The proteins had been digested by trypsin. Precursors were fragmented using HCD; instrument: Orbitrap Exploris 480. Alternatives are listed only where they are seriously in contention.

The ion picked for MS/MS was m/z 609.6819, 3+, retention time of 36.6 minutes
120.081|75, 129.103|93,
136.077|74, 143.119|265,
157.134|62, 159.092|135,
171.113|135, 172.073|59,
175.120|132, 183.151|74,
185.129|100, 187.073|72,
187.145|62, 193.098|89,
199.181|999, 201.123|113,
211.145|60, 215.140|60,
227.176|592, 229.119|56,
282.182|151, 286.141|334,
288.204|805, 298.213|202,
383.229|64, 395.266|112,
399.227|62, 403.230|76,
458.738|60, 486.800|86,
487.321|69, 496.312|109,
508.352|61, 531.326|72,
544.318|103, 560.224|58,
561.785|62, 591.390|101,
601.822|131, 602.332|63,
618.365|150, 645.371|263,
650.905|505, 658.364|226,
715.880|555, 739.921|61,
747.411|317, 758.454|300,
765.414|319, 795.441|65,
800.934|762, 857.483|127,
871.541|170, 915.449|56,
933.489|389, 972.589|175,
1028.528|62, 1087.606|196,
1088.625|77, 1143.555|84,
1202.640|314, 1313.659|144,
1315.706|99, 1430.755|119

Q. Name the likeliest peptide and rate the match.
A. LLAVDLDDTLLDKNLR
Reliability: 0.99

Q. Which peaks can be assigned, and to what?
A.
ion	m/z
AV-CO internal	143.12
LA-CO internal	157.13
AV internal	171.11
y(1)+	175.12
LA internal	185.13
TL-CO internal	187.15
a(2)+	199.18
DL-CO internal	201.12
TL internal	215.14
b(2)+	227.18
DL internal	229.12
AVD internal	286.14
y(2)+	288.20
b(3)+	298.21
LAVD internal	399.23
y(8)++	486.80
y(9)++	544.32
y(10)++	601.82
y(5)+	645.37
y(11)++	658.36
y(12)++	715.88
y(6)+	758.45
y(13)++	765.41
y(14)++	800.93
y(15)++	857.48
y(7)+	871.54
y(8)+	972.59
y(9)+	1087.61
y(10)+	1202.64
y(12)+	1430.76

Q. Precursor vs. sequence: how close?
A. The theoretical m/z is 609.6789, which gives an error of +4.9 ppm.

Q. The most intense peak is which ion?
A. m/z 199.181 is assigned as a(2)+, that is, the first 2 residues (LL), charge 1+, minus CO.

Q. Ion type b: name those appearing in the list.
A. b2 and b3.

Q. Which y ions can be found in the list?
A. y1, y2, y5, y6, y7, y8, y9, y10, y11, y12, y13, y14 and y15.